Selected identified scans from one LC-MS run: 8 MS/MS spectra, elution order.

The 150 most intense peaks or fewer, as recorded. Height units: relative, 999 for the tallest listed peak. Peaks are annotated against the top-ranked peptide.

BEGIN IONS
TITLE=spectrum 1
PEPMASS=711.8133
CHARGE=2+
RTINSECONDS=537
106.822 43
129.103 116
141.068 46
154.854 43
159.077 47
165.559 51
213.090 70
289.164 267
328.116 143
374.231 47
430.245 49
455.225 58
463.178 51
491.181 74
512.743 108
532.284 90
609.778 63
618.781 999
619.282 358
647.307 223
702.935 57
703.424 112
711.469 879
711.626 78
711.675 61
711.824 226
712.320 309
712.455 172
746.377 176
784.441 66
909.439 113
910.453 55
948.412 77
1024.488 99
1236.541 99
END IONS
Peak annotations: y2+ at 289.164 | y4+ at 532.284 | y5+ at 647.307 | y6+ at 746.377 | y7+ at 909.439 | y7++ at 455.225 | y8+ at 1024.488 | y8++ at 512.743 | y10+ at 1236.541 | y10++ at 618.781 | y10-H2O++ at 609.778 | a2+ at 159.077 | int(PDD) at 328.116 | y10++ isotope at 619.282
Plausible peptides:
* GEPDDYVDKDNR, probability 99%
Calculated mass: 1421.6059 Da | Precursor mass error: +4.3 ppm | Matched intensity: 51% | Source protein: AMP-dependent synthetase/ligase (DEACI_2642, A0A8S0W8Q8) | Species: Acididesulfobacillus acetoxydans

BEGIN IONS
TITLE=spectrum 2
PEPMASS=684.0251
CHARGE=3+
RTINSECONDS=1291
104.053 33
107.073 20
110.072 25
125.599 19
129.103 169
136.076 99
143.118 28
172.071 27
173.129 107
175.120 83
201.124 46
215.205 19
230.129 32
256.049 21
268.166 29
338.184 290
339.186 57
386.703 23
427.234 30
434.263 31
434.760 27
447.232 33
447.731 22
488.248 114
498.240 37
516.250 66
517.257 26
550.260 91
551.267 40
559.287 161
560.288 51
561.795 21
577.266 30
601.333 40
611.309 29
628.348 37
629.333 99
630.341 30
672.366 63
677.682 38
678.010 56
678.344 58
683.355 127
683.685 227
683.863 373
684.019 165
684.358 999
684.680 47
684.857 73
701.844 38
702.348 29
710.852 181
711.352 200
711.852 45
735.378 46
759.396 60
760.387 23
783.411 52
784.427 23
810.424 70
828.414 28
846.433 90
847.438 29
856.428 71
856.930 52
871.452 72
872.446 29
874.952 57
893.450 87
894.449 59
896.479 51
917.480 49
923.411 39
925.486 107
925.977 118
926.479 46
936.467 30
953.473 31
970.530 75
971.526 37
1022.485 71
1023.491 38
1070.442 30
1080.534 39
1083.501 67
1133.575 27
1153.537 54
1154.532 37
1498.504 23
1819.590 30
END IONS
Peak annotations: y1+ at 175.120 | y4+ at 488.248 | y5+ at 559.287 | y6+ at 672.366 | y7+ at 759.396 | y8+ at 846.433 | y9+ at 917.480 | y10+ at 1080.534 | y15++ at 810.424 | y16++ at 874.952 | y17++ at 925.486 | b2+ at 201.124 | b7++ at 386.703 | b8+ at 871.452 | b9+ at 970.530 | b10+ at 1133.575 | y8-H2O+ at 828.414 | b8-H2O++ at 427.234 | a2+ at 173.129 | precursor-H2O+++ at 678.010 | Y immonium at 136.076 | y5+ isotope at 560.288 | precursor-H2O+++ isotope at 678.344 | y8+ isotope at 847.438 | b9+ isotope at 971.526
Plausible peptides:
* SLTEANRVVYASSLASPER, probability 99%
Calculated mass: 2049.0491 Da | Precursor mass error: +2.1 ppm | Matched intensity: 24% | Source protein: Phosphoprotein phosphatase (DEACI_0836, A0A8S0Y458) | Species: Acididesulfobacillus acetoxydans

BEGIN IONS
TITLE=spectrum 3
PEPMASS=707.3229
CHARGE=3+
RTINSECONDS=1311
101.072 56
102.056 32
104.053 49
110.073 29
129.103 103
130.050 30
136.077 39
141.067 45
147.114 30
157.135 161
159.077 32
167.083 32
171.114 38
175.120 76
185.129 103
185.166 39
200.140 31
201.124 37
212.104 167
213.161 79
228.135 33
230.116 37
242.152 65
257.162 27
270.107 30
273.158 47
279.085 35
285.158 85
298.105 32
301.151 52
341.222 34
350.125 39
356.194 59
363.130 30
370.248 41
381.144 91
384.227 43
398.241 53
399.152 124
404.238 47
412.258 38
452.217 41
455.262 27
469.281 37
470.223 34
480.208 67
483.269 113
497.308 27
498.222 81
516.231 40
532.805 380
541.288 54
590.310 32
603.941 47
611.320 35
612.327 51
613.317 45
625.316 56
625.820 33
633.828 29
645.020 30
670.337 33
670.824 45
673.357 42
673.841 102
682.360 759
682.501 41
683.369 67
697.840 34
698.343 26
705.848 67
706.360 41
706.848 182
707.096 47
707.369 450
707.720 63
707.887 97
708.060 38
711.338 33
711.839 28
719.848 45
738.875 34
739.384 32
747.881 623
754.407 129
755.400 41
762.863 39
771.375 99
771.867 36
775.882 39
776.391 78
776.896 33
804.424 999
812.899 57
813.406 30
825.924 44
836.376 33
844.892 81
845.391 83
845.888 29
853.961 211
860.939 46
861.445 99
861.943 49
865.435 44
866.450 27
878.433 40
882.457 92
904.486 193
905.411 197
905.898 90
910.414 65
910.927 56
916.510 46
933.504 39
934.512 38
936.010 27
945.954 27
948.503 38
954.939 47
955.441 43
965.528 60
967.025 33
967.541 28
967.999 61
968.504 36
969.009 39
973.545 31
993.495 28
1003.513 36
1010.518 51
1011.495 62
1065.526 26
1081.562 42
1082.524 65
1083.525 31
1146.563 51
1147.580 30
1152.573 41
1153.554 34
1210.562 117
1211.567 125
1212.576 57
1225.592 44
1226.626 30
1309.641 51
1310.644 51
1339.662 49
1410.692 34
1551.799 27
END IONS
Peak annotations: y1+ at 147.114 | y3+ at 404.238 | y4+ at 541.288 | y5+ at 612.327 | y7+ at 754.407 | y8+ at 882.457 | y9+ at 1010.518 | y10+ at 1081.562 | y12+ at 1225.592 | y12++ at 613.317 | y13+ at 1339.662 | y13++ at 670.337 | y14+ at 1410.692 | y15++ at 771.375 | y16++ at 844.892 | y17++ at 910.414 | b2+ at 159.077 | b3+ at 230.116 | b4+ at 301.151 | y1-H2O+ at 129.103 | y2-H2O+ at 200.140 | y2-NH3+ at 201.124 | y8-NH3+ at 865.435 | y9-NH3+ at 993.495 | y15-NH3++ at 762.863 | y16-NH3++ at 836.376 | b2-H2O+ at 141.067 | b3-H2O+ at 212.104 | a4+ at 273.158 | Q immonium at 101.072 | M immonium at 104.053 | H immonium at 110.073 | y16++ isotope at 845.391 | y16++ 2nd isotope at 845.888
Plausible peptides:
* GTAAMM[Oxidation]MANGSAQQAAAHWAK, probability 90%
* GTAAMMM[Oxidation]ANGSAQQAAAHWAK, probability 5%
Same sequence; the site is what is uncertain.
Calculated mass: 2118.9397 Da | Precursor mass error: +3.4 ppm | Matched intensity: 17% | Source protein: Uroporphyrinogen decarboxylase (DEACI_1430, A0A8S0XW31) | Species: Acididesulfobacillus acetoxydans
Likely also present: LAGGVAVIQVGAATETEM[Oxidation]KEK [z=3] - b2+ at 185.129 | b3+ at 242.152 | b5+ at 398.241 | b6+ at 469.281 | y10+ at 1153.554 | y12+ at 1309.641

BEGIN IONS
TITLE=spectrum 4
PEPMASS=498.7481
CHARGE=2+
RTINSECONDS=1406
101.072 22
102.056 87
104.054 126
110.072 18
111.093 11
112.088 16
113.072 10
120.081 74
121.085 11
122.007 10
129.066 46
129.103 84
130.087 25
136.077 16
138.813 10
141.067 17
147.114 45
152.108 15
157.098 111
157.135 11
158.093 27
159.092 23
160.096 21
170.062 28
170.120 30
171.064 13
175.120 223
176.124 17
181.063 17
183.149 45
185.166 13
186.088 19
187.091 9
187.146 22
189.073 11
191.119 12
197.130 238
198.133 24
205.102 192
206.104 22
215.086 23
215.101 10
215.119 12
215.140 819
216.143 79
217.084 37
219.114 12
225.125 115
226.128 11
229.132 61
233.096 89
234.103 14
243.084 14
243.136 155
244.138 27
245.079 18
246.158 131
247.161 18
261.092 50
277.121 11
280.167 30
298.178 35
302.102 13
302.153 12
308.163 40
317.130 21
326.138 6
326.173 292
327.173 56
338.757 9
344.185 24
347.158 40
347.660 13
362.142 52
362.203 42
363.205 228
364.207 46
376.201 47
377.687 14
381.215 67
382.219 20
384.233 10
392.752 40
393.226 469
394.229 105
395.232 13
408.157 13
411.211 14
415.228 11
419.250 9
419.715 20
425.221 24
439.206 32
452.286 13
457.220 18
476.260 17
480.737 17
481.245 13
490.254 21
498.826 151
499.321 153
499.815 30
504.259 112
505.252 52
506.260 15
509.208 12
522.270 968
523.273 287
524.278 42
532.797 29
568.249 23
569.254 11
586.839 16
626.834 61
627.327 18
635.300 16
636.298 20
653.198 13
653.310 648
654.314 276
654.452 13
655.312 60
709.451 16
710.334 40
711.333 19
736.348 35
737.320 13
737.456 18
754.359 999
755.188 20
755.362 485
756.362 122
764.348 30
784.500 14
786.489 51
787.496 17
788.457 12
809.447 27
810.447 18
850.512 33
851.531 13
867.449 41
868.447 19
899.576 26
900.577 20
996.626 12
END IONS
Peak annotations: y1+ at 175.120 | y2+ at 246.158 | y3+ at 393.226 | y4+ at 522.270 | y5+ at 653.310 | y6+ at 754.359 | y6++ at 377.687 | y7+ at 867.449 | b2+ at 243.136 | b3+ at 344.185 | y1-NH3+ at 158.093 | y2-NH3+ at 229.132 | y3-NH3+ at 376.201 | y4-H2O+ at 504.259 | y5-H2O+ at 635.300 | y6-H2O+ at 736.348 | y7-H2O++ at 425.221 | b2-H2O+ at 225.125 | b3-H2O+ at 326.173 | a1+ at 102.056 | a2+ at 215.140 | int(FA-CO) at 191.119 | int(TM-CO) at 205.102 | int(TM-H2O) at 215.086 | int(FA) at 219.114 | int(TM) at 233.096 | int(ME) at 261.092 | int(EF) at 277.121 | int(TME) at 362.142 | int(TMEF) at 509.208 | M immonium at 104.054 | R-NH3 immonium at 112.088 | F immonium at 120.081 | F immonium isotope at 121.085 | y1+ isotope at 176.124 | int(TM-CO) isotope at 206.104 | a2+ isotope at 216.143 | b2-H2O+ isotope at 226.128 | b2+ isotope at 244.138 | y2+ isotope at 247.161 | b3-H2O+ isotope at 327.173 | y3+ isotope at 394.229 | y3+ 2nd isotope at 395.232 | y4+ isotope at 523.273 | y4+ 2nd isotope at 524.278 | y5+ isotope at 654.314 | y5+ 2nd isotope at 655.312 | y6+ isotope at 755.362 | y6+ 2nd isotope at 756.362 | y7+ isotope at 868.447
Plausible peptides:
* ELTMEFAR, probability 99%
Calculated mass: 995.4746 Da | Precursor mass error: +7.0 ppm | Matched intensity: 72% | Source protein: Fructose-1,6-bisphosphatase (DEACI_0376, A0A8S0W6D3) | Species: Acididesulfobacillus acetoxydans

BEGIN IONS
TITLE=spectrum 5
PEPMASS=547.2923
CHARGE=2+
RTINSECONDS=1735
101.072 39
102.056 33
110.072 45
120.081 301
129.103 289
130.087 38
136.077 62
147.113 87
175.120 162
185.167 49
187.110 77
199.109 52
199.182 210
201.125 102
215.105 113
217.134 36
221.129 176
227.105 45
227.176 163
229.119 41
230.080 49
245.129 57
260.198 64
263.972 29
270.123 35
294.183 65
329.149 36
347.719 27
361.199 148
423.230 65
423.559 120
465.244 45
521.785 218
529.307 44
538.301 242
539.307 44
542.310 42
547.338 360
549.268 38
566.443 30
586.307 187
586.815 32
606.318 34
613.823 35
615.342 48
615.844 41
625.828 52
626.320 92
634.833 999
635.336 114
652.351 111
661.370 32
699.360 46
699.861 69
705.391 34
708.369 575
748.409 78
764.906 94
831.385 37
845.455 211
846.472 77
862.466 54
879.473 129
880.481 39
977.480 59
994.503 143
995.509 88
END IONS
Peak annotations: y1+ at 147.113 | y2+ at 294.183 | y4+ at 538.301 | y5+ at 652.351 | y7+ at 879.473 | y8+ at 994.503 | b2+ at 215.105 | b3+ at 329.149 | y1-H2O+ at 129.103 | y1-NH3+ at 130.087 | y6-NH3+ at 748.409 | y7-NH3+ at 862.466 | y8-NH3+ at 977.480 | a2+ at 187.110 | F immonium at 120.081 | y4+ isotope at 539.307 | y7+ isotope at 880.481 | y8+ isotope at 995.509
Plausible peptides:
* VDNLNPFFK, probability 99%
Calculated mass: 1092.5604 Da | Precursor mass error: +8.8 ppm | Matched intensity: 27% | Source protein: O-antigen ligase-related protein (DEACI_0241, A0A8S0Y1L6) | Species: Acididesulfobacillus acetoxydans

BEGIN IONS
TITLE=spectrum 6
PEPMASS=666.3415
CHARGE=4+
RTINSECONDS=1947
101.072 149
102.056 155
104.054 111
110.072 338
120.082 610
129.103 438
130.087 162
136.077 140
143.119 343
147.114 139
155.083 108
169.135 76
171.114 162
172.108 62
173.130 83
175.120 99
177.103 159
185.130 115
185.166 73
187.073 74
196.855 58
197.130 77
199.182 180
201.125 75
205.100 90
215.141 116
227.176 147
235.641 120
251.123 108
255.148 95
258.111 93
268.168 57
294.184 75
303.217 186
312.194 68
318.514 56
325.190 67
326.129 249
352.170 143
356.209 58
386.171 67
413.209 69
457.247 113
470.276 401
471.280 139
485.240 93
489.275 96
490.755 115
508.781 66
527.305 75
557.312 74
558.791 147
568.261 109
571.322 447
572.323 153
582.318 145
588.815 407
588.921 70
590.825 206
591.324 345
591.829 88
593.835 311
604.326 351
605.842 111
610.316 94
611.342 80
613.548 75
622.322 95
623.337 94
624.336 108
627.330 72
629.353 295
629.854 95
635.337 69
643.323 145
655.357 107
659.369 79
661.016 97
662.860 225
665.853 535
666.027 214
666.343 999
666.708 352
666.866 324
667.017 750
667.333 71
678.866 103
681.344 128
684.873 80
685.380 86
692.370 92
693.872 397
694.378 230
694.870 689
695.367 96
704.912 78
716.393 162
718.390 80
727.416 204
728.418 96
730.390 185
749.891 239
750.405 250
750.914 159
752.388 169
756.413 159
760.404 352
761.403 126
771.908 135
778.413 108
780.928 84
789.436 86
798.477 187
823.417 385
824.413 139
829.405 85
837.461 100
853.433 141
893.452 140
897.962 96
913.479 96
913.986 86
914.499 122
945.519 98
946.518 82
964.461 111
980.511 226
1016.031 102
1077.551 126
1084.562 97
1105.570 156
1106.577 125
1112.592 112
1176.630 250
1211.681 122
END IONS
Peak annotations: y1+ at 175.120 | y2+ at 303.217 | y4+ at 489.275 | y7+ at 760.404 | y9+ at 945.519 | y10++ at 508.781 | y12++ at 593.835 | y13++ at 629.353 | y14++ at 693.872 | y15++ at 750.405 | y20++ at 1016.031 | b3+ at 258.111 | b4+ at 386.171 | b5+ at 485.240 | y14-H2O++ at 684.873 | y18-NH3++ at 913.479 | a2+ at 101.072 | precursor++++ at 666.343 | E immonium at 102.056 | M immonium at 104.054 | F immonium at 120.082 | y13++ isotope at 629.854 | y14-H2O++ isotope at 685.380 | y14++ isotope at 694.378 | y7+ isotope at 761.403 | y18-NH3++ isotope at 913.986 | y9+ isotope at 946.518
Plausible peptides:
* AGEQVFGMDDLIEAGLAGKPSSADKR, probability 90%
Calculated mass: 2661.3068 Da | Precursor mass error: +11.3 ppm | Matched intensity: 24% | Source protein: Ribonuclease M5 (rnmV, A0A8S0XUZ1) | Species: Acididesulfobacillus acetoxydans
Likely also present: MGHIELAAPVSHIWYFK [z=3] - y1+ at 147.114 | y2+ at 294.184 | b3+ at 326.129 | y3+ at 457.247 | b5+ at 568.261 | b6+ at 681.344 | y5+ at 756.413 | b8+ at 823.417 | y7+ at 980.511 | b11+ at 1106.577 | y9+ at 1176.630

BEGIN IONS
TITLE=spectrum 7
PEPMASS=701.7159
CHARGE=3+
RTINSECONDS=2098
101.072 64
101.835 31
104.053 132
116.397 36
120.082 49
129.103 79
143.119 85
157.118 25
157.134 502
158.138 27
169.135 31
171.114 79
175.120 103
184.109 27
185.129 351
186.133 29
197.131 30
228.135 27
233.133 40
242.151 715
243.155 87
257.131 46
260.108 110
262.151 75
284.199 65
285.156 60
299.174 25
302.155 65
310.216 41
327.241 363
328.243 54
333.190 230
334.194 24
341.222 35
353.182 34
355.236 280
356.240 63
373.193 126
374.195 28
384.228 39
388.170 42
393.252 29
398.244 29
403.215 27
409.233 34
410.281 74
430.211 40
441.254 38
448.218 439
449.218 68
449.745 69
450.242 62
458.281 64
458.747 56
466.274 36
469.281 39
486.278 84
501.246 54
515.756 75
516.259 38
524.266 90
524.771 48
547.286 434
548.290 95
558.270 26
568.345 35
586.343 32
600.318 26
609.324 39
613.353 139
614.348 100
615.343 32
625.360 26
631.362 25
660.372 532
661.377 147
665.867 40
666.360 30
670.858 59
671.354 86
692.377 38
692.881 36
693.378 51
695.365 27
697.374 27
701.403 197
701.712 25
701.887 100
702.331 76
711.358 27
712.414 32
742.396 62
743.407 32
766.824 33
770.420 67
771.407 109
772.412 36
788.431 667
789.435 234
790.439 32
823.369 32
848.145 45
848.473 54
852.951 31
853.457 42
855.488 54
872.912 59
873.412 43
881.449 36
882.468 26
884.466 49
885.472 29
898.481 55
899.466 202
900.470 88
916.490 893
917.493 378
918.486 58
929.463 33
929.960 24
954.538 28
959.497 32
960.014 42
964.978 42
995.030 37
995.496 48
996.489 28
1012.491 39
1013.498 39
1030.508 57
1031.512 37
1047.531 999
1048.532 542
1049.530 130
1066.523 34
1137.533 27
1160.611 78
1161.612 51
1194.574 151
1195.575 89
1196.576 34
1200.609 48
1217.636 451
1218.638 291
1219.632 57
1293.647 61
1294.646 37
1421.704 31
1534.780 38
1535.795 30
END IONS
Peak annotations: y1+ at 175.120 | y15++ at 853.457 | y18++ at 960.014 | b2+ at 185.129 | b3+ at 242.151 | b4+ at 341.222 | b5+ at 398.244 | b7+ at 660.372 | y7-NH3+ at 884.466 | b18-H2O++ at 898.481 | a2+ at 157.134 | precursor+++ at 701.712 | a2+ isotope at 158.138 | b2+ isotope at 186.133 | b3+ isotope at 243.155 | b7+ isotope at 661.377 | y7-NH3+ isotope at 885.472
Plausible peptides:
* AIGVGYVGISLDGLREVNDR, probability 90%
Calculated mass: 2102.1120 Da | Precursor mass error: +6.6 ppm | Matched intensity: 18% | Source protein: Mycofactocin maturase MftC (DEACI_2419, A0A8S0WYZ7) | Species: Acididesulfobacillus acetoxydans
Likely also present: ALGLMQQLVDASR [z=2] - y2+ at 262.151 | y3+ at 333.190 | b4+ at 355.236 | y4+ at 448.218 | b5+ at 486.278 | y5+ at 547.286 | b7+ at 742.396 | y7+ at 788.431 | b8+ at 855.488 | y8+ at 916.490 | y9+ at 1047.531 | y10+ at 1160.611 | y11+ at 1217.636

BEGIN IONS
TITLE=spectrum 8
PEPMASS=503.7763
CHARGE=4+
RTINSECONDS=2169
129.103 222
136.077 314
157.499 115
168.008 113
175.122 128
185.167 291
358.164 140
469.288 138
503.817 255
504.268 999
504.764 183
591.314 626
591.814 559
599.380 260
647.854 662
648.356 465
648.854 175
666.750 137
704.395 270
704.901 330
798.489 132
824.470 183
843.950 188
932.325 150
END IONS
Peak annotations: y1+ at 175.122 | y6+ at 824.470 | y7++ at 469.288 | y9++ at 591.314 | y10++ at 647.854 | y11++ at 704.395 | a2+ at 185.167 | int(LDE) at 358.164 | Y immonium at 136.077 | y9++ isotope at 591.814 | y10++ isotope at 648.356 | y10++ 2nd isotope at 648.854 | y11++ isotope at 704.901
Plausible peptides:
* VLNDYLLDELEKYTKR, probability 90%
Calculated mass: 2011.0626 Da | Precursor mass error: +6.7 ppm | Matched intensity: 61% | Source protein: Global transcriptional regulator CodY (codY, A0A8S0XCK3) | Species: Acididesulfobacillus acetoxydans

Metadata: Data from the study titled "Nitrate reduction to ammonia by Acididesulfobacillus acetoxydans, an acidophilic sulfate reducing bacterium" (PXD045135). Taxonomy: Acididesulfobacillus acetoxydans. Acididesulfobacillus acetoxydans, an acidophilic sulfate reducer, was grown with nitrate or sulfate as electron acceptor to find enzymes of dissimilatory nitrate reduction to ammonium. Comparative proteomics of four biological replicates per condition was performed. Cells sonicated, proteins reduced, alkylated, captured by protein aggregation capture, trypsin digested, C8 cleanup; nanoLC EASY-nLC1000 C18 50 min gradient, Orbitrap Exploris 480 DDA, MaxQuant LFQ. Recorded for this sample: strain: DSM 29876; material: cells; medium: anoxic basal medium with glycerol and yeast extract; time: mid-exponential phase; treatment: nitrate as electron acceptor (20 mM nitrate). Proteins were cut into peptides with trypsin. Measured on Orbitrap Exploris 480 (HCD).